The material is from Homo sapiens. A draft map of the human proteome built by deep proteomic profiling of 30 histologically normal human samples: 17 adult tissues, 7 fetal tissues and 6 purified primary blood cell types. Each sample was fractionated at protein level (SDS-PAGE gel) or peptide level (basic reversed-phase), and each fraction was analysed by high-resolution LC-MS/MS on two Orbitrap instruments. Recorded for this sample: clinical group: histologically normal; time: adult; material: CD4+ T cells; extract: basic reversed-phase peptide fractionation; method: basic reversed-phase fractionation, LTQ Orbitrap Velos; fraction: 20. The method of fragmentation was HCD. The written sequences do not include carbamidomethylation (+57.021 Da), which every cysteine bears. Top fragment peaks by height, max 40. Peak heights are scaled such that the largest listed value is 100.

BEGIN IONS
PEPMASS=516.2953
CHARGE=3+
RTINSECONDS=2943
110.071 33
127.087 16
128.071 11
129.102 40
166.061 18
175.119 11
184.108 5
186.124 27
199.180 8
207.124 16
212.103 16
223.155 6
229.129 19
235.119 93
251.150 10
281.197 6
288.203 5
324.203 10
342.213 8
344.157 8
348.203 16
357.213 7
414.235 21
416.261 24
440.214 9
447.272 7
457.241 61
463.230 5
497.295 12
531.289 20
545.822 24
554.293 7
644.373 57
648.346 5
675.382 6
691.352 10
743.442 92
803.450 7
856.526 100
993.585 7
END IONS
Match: (+43.01)-GKLDPHLVLDQLR
How sure: 99%
Other contenders: none
Theoretical neutral mass: 1545.8627 Da; Mass error: +0.9 ppm; Share of listed intensity explained: 80%; Bond coverage: 11 of 12; Stretches of unproven order: G1-K2
Peak identities: y1 175.12, y2 288.20, y3 416.26, y4 531.29, y5 644.37, y6 743.44, y7 856.53, y8 993.59, y8++ 497.30, y9++ 545.82, b2 229.13, b3 342.21, b4 457.24, b5 554.29, b6 691.35, b2-NH3 212.10, b3-H2O 324.20, b4-NH3 440.21, PH-CO internal 207.12, HL-CO internal 223.16, PH internal 235.12, HL internal 251.15, PHL internal 348.20, KLD internal 357.21, PHLV internal 447.27, LDPH internal 463.23, PHLVLD internal 675.38, H immonium 110.07